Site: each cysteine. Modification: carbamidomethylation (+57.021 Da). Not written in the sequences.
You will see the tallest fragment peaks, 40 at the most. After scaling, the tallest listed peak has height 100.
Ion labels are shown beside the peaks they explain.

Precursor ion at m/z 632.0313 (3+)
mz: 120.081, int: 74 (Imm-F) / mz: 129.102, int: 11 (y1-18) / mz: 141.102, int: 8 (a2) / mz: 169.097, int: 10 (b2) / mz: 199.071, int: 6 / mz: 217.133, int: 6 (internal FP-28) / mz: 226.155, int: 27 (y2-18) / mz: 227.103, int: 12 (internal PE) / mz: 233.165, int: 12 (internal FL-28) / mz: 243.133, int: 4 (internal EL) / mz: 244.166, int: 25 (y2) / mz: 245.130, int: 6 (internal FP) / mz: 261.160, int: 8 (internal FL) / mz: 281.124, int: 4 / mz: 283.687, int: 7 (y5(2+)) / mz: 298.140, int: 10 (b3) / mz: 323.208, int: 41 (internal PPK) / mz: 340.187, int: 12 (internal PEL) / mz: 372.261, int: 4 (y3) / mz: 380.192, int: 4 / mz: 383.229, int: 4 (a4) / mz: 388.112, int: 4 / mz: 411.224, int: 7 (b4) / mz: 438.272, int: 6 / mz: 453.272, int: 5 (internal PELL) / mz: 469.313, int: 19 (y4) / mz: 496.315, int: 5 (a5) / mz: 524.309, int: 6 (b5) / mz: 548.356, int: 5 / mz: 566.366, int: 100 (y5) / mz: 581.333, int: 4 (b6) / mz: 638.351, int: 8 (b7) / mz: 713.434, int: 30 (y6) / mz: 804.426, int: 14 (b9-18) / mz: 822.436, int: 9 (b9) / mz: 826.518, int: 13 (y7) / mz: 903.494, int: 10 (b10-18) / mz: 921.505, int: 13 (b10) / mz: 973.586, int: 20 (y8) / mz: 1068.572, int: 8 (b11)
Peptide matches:
1. APELLGGPSVFLFPPKPK (firm)
Chemical formula: C93H144N20O22 | Calculated mass: 1893.0764 Da | Error: -2.3 ppm | Cleavages seen: 14 of 17 | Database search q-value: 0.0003 | Termini: one end was not made by the enzyme

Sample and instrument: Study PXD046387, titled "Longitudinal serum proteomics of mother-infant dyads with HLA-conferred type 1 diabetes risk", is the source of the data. The sample was obtained from Homo sapiens. Sample conditions: material: serum; clinical group: HLA-conferred type 1 diabetes risk; time: time of delivery. Cleavage enzyme: trypsin. Acquisition: HCD on Q Exactive HF.